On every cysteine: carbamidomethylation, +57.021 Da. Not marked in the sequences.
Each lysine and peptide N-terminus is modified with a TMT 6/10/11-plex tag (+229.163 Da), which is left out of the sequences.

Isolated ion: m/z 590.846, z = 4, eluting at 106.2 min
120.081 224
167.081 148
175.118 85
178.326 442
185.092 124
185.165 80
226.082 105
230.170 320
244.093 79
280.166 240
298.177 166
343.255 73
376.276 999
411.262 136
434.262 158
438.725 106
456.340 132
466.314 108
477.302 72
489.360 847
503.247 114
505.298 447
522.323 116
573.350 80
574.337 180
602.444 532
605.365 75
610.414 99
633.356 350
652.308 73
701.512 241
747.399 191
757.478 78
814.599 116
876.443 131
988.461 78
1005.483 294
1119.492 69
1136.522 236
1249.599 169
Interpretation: FGAQNEEMLPSILVLLK (confident)
Modified residues: only the fixed ones; Calculated mass: 2359.3591 Da; Backbone bonds with an ion: 13 of 16; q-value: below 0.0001; Source protein: Coatomer subunit gamma-1 (COPG1, Q9Y678); Protein positions: 498-514; Species: Homo sapiens
Assigned peaks: y1 (376.28), y2 (489.36), y3 (602.44), y4 (701.51), y5 (814.60), b2 (434.26), b3 (505.30), b4 (633.36), b5 (747.40), b6 (876.44), b7 (1005.48), b8 (1136.52), b9 (1249.60), b7-NH3 (988.46), b8-NH3 (1119.49), a3 (477.30), a4 (605.37), int. PS-H2O (167.08), int. PS (185.09), int. NE-H2O (226.08), int. NE (244.09), int. LPS-H2O (280.17), int. LPS (298.18), int. LPSI (411.26), imm F (120.08), cleaved tag (230.17)

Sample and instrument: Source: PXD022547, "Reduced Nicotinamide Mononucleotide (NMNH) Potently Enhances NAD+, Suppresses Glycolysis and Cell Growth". The sample was sourced from Homo sapiens. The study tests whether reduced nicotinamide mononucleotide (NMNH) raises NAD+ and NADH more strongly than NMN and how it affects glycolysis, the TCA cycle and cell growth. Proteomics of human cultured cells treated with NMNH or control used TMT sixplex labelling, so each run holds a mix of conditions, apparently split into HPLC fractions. The sample: material: cultured cells. Cleaved with trypsin. These are HCD spectra acquired on Orbitrap Fusion Lumos.